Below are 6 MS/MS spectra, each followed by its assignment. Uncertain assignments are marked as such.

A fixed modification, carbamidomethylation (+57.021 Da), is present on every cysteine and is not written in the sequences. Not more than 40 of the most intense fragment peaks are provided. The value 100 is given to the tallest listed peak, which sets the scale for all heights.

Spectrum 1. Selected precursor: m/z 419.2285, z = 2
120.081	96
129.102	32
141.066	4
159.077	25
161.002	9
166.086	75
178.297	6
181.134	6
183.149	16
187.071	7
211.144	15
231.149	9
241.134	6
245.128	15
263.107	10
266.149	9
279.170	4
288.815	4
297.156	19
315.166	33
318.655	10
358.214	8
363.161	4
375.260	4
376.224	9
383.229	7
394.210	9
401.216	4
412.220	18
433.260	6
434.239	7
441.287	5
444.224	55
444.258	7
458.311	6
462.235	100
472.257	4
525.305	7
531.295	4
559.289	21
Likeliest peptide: DAKFPLF
ID confidence: moderate
Runners-up: GEKFPIF - very low
Observed mass: 836.442 Da
Peak identities for the first candidate:
imm F	120.081
a(2)	159.077
y(1)	166.086
int(PL-CO)	183.149
b(2)	187.071
int(PL)	211.144
int(FP)	245.128
y(2)	279.170
b(3)-H2O	297.156
b(3)	315.166
y(3)-H2O	358.214
y(3)	376.224
a(4)	434.239
b(4)-H2O	444.224
int(AKFP)	444.258
b(4)	462.235
a(5)	531.295
b(5)	559.289

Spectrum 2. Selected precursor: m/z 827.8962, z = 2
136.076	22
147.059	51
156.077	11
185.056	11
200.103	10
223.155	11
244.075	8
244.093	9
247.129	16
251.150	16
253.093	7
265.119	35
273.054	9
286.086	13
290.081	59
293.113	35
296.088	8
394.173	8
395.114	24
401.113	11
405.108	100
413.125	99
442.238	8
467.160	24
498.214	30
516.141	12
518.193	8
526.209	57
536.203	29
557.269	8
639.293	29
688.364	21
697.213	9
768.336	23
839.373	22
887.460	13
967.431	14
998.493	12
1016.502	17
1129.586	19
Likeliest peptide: CDHLIEAQKGGAQDL
ID confidence: very high
Runners-up: -
Calculated monoisotopic mass: 1653.7781 Da
Precursor error: -0.1 ppm
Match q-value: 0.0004
Observed mass: 1653.778 Da
Peak identities:
y(2)	247.129
b(3)-H2O	395.114
b(3)	413.125
a(4)	498.214
b(4)	526.209
b(5)	639.293
y(7)	688.364
b(6)	768.336
b(7)	839.373
y(9)	887.460
b(8)	967.431
y(10)-H2O	998.493
y(10)	1016.502
y(11)	1129.586

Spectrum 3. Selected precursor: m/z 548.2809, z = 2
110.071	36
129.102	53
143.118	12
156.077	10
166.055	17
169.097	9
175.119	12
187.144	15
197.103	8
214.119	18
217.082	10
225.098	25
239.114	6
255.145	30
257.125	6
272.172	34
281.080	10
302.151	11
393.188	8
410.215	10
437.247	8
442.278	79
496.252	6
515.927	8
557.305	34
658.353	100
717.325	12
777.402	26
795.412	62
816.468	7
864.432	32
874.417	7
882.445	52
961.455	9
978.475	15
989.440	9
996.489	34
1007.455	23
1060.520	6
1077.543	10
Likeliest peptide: VNSHTDGIPR
ID confidence: very high
Runners-up: -
Calculated monoisotopic mass: 1094.5469 Da
Precursor error: +0.3 ppm
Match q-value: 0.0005
Observed mass: 1094.547 Da
Peak identities:
imm H	110.071
y(1)	175.119
int(SH-CO)	197.103
b(2)	214.119
int(TD)	217.082
int(SH)	225.098
int(HT)	239.114
y(2)-NH3	255.145
y(2)	272.172
y(4)	442.278
y(5)	557.305
y(6)	658.353
y(7)-H2O	777.402
y(7)	795.412
y(8)-H2O	864.432
y(8)	882.445
y(9)-H2O	978.475
y(9)	996.489

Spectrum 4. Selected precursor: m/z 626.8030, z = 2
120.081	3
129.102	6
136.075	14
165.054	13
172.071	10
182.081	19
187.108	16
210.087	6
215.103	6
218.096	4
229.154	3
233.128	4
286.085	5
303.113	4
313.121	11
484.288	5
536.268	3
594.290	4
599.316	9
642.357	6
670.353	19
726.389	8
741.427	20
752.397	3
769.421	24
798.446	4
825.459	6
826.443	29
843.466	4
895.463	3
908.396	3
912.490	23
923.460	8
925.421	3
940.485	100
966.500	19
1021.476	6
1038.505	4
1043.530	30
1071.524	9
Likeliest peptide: DVLRDAVGNMY
ID confidence: very high
Runners-up: -
Calculated monoisotopic mass: 1251.5918 Da
Precursor error: -0.3 ppm
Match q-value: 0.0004
Observed mass: 1251.591 Da
Peak identities:
imm Y	136.075
int(GN)	172.071
y(1)	182.081
a(2)	187.108
b(2)	215.103
int(GNM)	303.113
y(2)	313.121
b(4)	484.288
b(10) 2+	536.268
b(5)	599.316
a(6)	642.357
b(6)	670.353
a(7)	741.427
b(7)-NH3	752.397
b(7)	769.421
a(8)	798.446
b(8)	826.443
y(8)-NH3	908.396
a(9)	912.490
b(9)-NH3	923.460
y(8)	925.421
b(9)	940.485
y(9)-NH3	1021.476
y(9)	1038.505
a(10)	1043.530
b(10)	1071.524

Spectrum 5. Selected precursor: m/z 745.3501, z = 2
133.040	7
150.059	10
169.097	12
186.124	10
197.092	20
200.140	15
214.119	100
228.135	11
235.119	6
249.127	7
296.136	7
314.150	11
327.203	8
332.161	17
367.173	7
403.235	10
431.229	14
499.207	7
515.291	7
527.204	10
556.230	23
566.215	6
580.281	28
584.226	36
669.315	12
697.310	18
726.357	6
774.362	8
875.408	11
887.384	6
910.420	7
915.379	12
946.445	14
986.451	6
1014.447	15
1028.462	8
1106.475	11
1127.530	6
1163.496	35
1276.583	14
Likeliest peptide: VNLGCATGHPSFVM
ID confidence: very high
Runners-up: -
Calculated monoisotopic mass: 1488.6854 Da
Precursor error: +0.2 ppm
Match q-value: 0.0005
Observed mass: 1488.686 Da
Peak identities:
y(1)	150.059
a(2)	186.124
b(2)-NH3	197.092
int(NL-CO)	200.140
b(2)	214.119
int(NL)	228.135
int(HP)	235.119
y(2)	249.127
int(TGH)	296.136
int(PSF-H2O)	314.150
b(3)	327.203
int(PSF)	332.161
int(ATGH)	367.173
int(PSFV)	431.229
y(5)	580.281
y(7)	774.362
y(8)	875.408
b(9)	910.420
y(9)	946.445
y(10)	1106.475
y(11)	1163.496
y(12)	1276.583

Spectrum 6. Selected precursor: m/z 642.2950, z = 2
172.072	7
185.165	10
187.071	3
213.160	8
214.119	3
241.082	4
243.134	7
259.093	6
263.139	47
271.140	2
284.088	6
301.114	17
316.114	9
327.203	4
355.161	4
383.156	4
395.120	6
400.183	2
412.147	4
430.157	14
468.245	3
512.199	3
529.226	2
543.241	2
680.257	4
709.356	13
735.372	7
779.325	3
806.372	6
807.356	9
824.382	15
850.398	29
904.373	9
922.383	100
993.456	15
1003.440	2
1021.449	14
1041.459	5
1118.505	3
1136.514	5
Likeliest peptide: LEVAAGIDDVPF + a calcium ion in place of two protons (+37.947 Da) (site open)
ID confidence: low
Runners-up: -
Observed mass: 1282.575 Da
Peak identities:
b(2)	243.134
y(2)	263.139
b(9)-H2O	904.373
b(9)	922.383
a(10)	993.456
b(10)-H2O	1003.440
b(10)	1021.449
y(10)	1041.459
b(11)	1118.505

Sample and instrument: The sample was prepared from Caenorhabditis elegans. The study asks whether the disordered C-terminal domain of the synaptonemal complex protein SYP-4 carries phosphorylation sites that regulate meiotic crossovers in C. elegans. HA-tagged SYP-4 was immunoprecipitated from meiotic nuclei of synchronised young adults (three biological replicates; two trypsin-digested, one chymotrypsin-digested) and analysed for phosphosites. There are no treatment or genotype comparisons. Proteolytic enzyme: chymotrypsin.